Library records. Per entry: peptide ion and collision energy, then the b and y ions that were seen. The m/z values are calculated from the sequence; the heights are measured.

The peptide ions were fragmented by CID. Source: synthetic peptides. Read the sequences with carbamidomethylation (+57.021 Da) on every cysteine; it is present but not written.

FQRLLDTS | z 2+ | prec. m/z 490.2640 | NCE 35
437.743;1.000 <b7(2+)>
658.404;0.690 <b5>
773.430;0.490 <b6>
704.394;0.270 <y6>
207.098;0.170 <y2>
432.235;0.150 <b3>
545.319;0.150 <b4>
276.134;0.130 <b2>
387.219;0.120 <b6(2+)>
322.124;0.110 <y3>
874.478;0.090 <b7>
416.730;0.080 <y7(2+)>
548.293;0.070 <y5>
435.209;0.040 <y4>
832.452;0.020 <y7>
329.705;0.010 <b5(2+)>

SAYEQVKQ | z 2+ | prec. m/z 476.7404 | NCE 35
397.706;1.000 <y6(2+)>
678.309;0.820 <b6>
794.404;0.550 <y6>
806.404;0.520 <b7>
275.171;0.450 <y2>
631.341;0.320 <y5>
147.076;0.290 <y1>
502.298;0.180 <y4>
374.240;0.160 <y3>
322.140;0.120 <b3>
579.241;0.120 <b5>
159.076;0.110 <b2>
451.182;0.110 <b4>
403.706;0.060 <b7(2+)>
433.224;0.050 <y7(2+)>
865.441;0.010 <y7>

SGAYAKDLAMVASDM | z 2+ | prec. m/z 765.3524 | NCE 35
1107.550;1.000 <b11>
1008.482;0.490 <b10>
423.154;0.350 <y4>
1178.587;0.320 <b12>
877.441;0.280 <b9>
522.223;0.200 <y5>
589.797;0.200 <b12(2+)>
690.827;0.180 <b14(2+)>
554.279;0.170 <b11(2+)>
653.263;0.170 <y6>
806.404;0.170 <b8>
724.300;0.140 <y7>
504.745;0.110 <b10(2+)>
633.313;0.100 <b13(2+)>
265.085;0.090 <y2>
352.117;0.090 <y3>
540.757;0.050 <y10(2+)>
1080.506;0.050 <y10>
1265.620;0.050 <b13>
450.198;0.040 <b5>
1151.543;0.040 <y11>
578.293;0.030 <b6>
693.320;0.030 <b7>
952.411;0.030 <y9>
379.161;0.020 <b4>
576.275;0.020 <y11(2+)>
657.807;0.020 <y12(2+)>
721.836;0.020 <y14(2+)>
837.384;0.020 <y8>

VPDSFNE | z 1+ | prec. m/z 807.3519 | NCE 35
660.299;1.000 <b6>
708.284;0.580 <y6>
546.256;0.340 <b5>
399.187;0.110 <b4>
312.155;0.080 <b3>
496.204;0.070 <y4>
262.103;0.040 <y2>
409.172;0.020 <y3>
611.231;0.020 <y5>

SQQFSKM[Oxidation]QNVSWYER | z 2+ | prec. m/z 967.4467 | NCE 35
740.336;1.000 <y5>
1228.542;0.444 <y9>
1081.506;0.389 <y8>
467.225;0.278 <y3>
653.304;0.278 <y4>
839.405;0.278 <y6>
923.931;0.278 <y14(2+)>
953.448;0.278 <y7>
491.225;0.167 <b4>
795.872;0.167 <y12(2+)>
1194.557;0.167 <b10>
1443.669;0.167 <y11>
344.156;0.111 <b3>
578.257;0.111 <b5>
706.352;0.111 <b6>
722.338;0.111 <y11(2+)>
853.387;0.111 <b7>
859.901;0.111 <y13(2+)>
880.391;0.111 <b14(2+)>
1356.636;0.111 <y10>
1590.737;0.111 <y12>
1759.774;0.111 <b14>
1095.489;0.056 <b9>
1467.669;0.056 <b12>

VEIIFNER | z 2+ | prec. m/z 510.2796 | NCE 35
791.441;1.000 <y6>
565.273;0.740 <y4>
678.357;0.680 <y5>
229.118;0.660 <b2>
342.202;0.380 <b3>
455.286;0.230 <b4>
418.204;0.190 <y3>
396.224;0.150 <y6(2+)>
602.355;0.070 <b5>
304.162;0.030 <y2>
460.745;0.030 <y7(2+)>
920.484;0.030 <y7>
175.119;0.020 <y1>
716.398;0.010 <b6>

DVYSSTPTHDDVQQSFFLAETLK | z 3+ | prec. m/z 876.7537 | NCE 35
821.477;1.000 <y7>
968.545;0.640 <y8>
1069.987;0.570 <b19(2+)>
830.858;0.510 <b15(2+)>
1055.577;0.510 <y9>
1126.047;0.460 <y20(2+)>
561.324;0.440 <y5>
787.342;0.400 <b14(2+)>
674.408;0.380 <y6>
1183.636;0.340 <y10>
490.287;0.320 <y4>
1034.468;0.290 <b18(2+)>
1185.032;0.280 <b21(2+)>
1317.559;0.280 <b12>
988.437;0.270 <b9>
1207.579;0.260 <y21(2+)>
904.392;0.230 <b16(2+)>
656.351;0.180 <y11(2+)>
723.313;0.170 <b13(2+)>
1082.531;0.160 <y19(2+)>
1445.618;0.140 <b13>
659.283;0.130 <b12(2+)>
1039.016;0.130 <y18(2+)>
705.885;0.120 <y12(2+)>
361.245;0.110 <y3>
820.912;0.110 <y14(2+)>
1134.508;0.110 <b20(2+)>
1241.574;0.110 <b22(2+)>
1218.491;0.100 <b11>
851.378;0.090 <b8>
977.926;0.090 <b17(2+)>
465.198;0.070 <b4>
592.322;0.070 <y10(2+)>
653.278;0.060 <b6>
378.166;0.050 <b3>
552.230;0.050 <b5>
939.965;0.050 <y16(2+)>
1103.464;0.050 <b10>
1311.694;0.050 <y11>
889.441;0.040 <y15(2+)>
528.292;0.020 <y9(2+)>
1573.677;0.020 <b14>
494.722;0.010 <b9(2+)>
609.749;0.010 <b11(2+)>
750.330;0.010 <b7>
1257.113;0.010 <y22(2+)>

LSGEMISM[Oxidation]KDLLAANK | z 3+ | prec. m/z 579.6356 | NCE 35
768.892;1.000 <y14(2+)>
812.408;0.570 <y15(2+)>
516.314;0.190 <y5>
554.754;0.150 <b10(2+)>
675.860;0.150 <y12(2+)>
403.230;0.130 <y4>
553.797;0.130 <y10(2+)>
611.296;0.130 <b11(2+)>
518.228;0.080 <b5>
610.339;0.080 <y11(2+)>
667.838;0.080 <b12(2+)>
738.875;0.080 <b14(2+)>
631.312;0.060 <b6>
740.381;0.060 <y13(2+)>
201.123;0.050 <b2>
629.398;0.050 <y6>
703.357;0.050 <b13(2+)>
332.193;0.040 <y3>
744.425;0.030 <y7>
387.187;0.020 <b4>
510.281;0.020 <y9(2+)>
718.344;0.020 <b7>
1108.501;0.020 <b10>
258.145;0.010 <b3>
261.156;0.010 <y2>
436.764;0.010 <y8(2+)>
497.241;0.010 <b9(2+)>
795.897;0.010 <b15(2+)>

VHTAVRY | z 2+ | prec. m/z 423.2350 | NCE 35
609.336;1.000 <y5>
237.135;0.710 <b2>
373.701;0.390 <y6(2+)>
508.288;0.180 <y4>
338.182;0.130 <y2>
332.698;0.110 <b6(2+)>
437.251;0.040 <y3>
182.081;0.020 <y1>
409.219;0.020 <b4>